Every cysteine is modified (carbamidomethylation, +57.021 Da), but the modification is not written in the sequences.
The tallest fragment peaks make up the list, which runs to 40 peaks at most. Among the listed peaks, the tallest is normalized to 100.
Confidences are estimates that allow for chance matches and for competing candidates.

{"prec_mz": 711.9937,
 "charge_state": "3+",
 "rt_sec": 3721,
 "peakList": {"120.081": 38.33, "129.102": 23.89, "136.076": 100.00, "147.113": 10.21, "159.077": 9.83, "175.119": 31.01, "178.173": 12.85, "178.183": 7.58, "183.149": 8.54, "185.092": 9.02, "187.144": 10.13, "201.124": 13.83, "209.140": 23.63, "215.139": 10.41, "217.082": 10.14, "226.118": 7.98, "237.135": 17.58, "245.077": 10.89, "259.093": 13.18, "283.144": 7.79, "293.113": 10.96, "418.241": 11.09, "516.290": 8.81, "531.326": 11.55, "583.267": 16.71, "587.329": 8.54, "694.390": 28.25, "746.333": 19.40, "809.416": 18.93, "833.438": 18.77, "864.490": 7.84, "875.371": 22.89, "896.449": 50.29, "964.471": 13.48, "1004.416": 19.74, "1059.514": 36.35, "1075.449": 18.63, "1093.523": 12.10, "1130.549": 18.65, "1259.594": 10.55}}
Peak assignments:
136.076	immonium Y
175.119	y1
209.140	a2
237.135	b2
259.093	int EE
293.113	int YE
418.241	y3
531.326	y4
583.267	b5
694.390	y5
746.333	b6
809.416	y6
875.371	b7
896.449	y7
1004.416	b8
1059.514	y8
1075.449	b9
1130.549	y9
1259.594	y10
ID: HVQSMYEEAYSDYLKDR
Confidence: 99%
Error: +5.6 ppm; Matched intensity: 65%; Cleavages seen: 12 of 16; Organism: Mus musculus; Stretches of unproven order: H1-V2, Q3-M5, K15-D16

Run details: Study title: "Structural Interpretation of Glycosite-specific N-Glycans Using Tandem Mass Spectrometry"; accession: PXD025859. Sample details: organism: Mus musculus; material: brain; treatment: sialidase. Protease for the digest: trypsin. The instrument was Orbitrap Fusion Lumos, and the fragmentation method was HCD.